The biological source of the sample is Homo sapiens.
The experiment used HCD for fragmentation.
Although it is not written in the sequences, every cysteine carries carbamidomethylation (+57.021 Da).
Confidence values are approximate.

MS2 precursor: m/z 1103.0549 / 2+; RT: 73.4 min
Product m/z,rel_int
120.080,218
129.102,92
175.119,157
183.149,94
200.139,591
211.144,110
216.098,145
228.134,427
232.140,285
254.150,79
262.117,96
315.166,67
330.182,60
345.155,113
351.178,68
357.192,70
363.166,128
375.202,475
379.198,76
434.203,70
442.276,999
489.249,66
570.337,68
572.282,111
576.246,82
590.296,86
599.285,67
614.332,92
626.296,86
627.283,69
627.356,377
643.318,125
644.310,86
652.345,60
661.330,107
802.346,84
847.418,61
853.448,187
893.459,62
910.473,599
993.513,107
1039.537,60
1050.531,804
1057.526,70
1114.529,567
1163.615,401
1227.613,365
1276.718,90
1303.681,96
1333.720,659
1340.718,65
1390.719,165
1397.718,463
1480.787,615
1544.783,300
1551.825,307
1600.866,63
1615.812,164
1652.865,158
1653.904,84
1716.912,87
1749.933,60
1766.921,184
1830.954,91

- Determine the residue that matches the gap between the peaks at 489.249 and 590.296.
  Between the peaks lies a gap of 101.047, matching threonine (T), for which the residue mass is 101.048.

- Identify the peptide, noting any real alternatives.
  NLFNTAFGLLGM(+15.99)GPEGQPLGR - near certain

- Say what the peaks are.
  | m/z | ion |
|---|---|
| 175.119 | y1 +R |
| 232.140 | y2 +G |
| 442.276 | y4 +PL |
| 570.337 | y5 +Q |
| 627.356 | y6 +G |
| 853.448 | y8 +PE |
| 910.473 | y9 +G |
| 1114.529 | y11 +GM(+15.99) |
| 1227.613 | y12 +L |
| 1397.718 | y14 +GL |
| 1544.783 | y15 +F |
| 1615.812 | y16 +A |
| 228.134 | b2 +NL |
| 375.202 | b3 +F |
| 489.249 | b4 +N |
| 590.296 | b5 +T |
| 661.330 | b6 +A |
| 993.513 | y10-CH4SO |
| 1050.531 | y11-CH4SO |
| 1163.615 | y12-CH4SO |
| 1333.720 | y14-CH4SO |
| 1480.787 | y15-CH4SO |
| 1551.825 | y16-CH4SO |
| 1652.865 | y17-CH4SO |
| 1766.921 | y18-CH4SO |
| 357.192 | b3-H2O |
| 572.282 | b5-H2O |
| 643.318 | b6-H2O |
| 200.139 | a2 |
| 183.149 | int. PL-CO |
| 211.144 | int. PL |
| 216.098 | int. NT |
| 262.117 | int. FN |
| 345.155 | int. FNT-H2O |
| 363.166 | int. FNT |
| 434.203 | int. FNTA |
| 120.080 | F immonium |